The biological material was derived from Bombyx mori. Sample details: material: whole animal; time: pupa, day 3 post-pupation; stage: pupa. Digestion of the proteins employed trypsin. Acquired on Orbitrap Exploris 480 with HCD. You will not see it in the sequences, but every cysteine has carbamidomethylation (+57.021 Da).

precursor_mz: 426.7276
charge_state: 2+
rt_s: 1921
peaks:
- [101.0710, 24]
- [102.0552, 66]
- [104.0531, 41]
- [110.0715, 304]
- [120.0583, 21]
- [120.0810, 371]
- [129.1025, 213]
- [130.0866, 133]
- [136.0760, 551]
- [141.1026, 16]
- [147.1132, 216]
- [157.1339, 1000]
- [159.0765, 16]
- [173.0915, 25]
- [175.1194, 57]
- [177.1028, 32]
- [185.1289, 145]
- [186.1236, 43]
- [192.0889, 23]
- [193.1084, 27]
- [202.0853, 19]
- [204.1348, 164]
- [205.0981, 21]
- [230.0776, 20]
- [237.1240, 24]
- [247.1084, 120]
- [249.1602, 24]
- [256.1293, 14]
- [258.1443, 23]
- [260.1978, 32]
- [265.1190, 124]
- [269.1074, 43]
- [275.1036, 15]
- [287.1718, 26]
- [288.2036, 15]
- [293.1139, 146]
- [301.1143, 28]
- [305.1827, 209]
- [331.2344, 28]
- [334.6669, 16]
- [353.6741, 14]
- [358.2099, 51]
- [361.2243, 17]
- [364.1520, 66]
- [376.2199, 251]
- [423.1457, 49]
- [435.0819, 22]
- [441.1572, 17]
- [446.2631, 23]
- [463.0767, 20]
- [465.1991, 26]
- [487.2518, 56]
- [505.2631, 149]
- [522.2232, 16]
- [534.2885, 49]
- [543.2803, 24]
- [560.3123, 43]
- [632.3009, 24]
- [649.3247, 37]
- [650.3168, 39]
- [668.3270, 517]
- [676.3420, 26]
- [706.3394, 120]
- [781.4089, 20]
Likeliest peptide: AIYEATGK
Est. probability: 99%
Calculated monoisotopic mass: 851.4389 Da
Mass error: +2.1 ppm
Backbone bonds with an ion: 7 of 7
From protein: ATP-citrate synthase (A0A8R2R5N8)
Residues: 5-12
Organism: Bombyx mori
Measured neutral mass: 851.441 Da
Residues the ladder does not order: none
Labelled peaks: [(147.1132, "y(1)"), (204.1348, "y(2)"), (305.1827, "y(3)"), (376.2199, "y(4)"), (505.2631, "y(5)"), (668.3270, "y(6)"), (334.6669, "y(6)^2"), (781.4089, "y(7)"), (185.1289, "b(2)"), (649.3247, "b(6)"), (706.3394, "b(7)"), (129.1025, "y(1)-18"), (130.0866, "y(1)-17"), (186.1236, "y(2)-18"), (287.1718, "y(3)-18"), (358.2099, "y(4)-18"), (487.2518, "y(5)-18"), (650.3168, "y(6)-18"), (157.1339, "a(2)"), (159.0765, "internal TG"), (173.0915, "internal AT"), (265.1190, "internal YE-28"), (275.1036, "internal YE-18"), (293.1139, "internal YE"), (364.1520, "internal YEA"), (465.1991, "internal YEAT"), (102.0552, "imm. E"), (136.0760, "imm. Y")]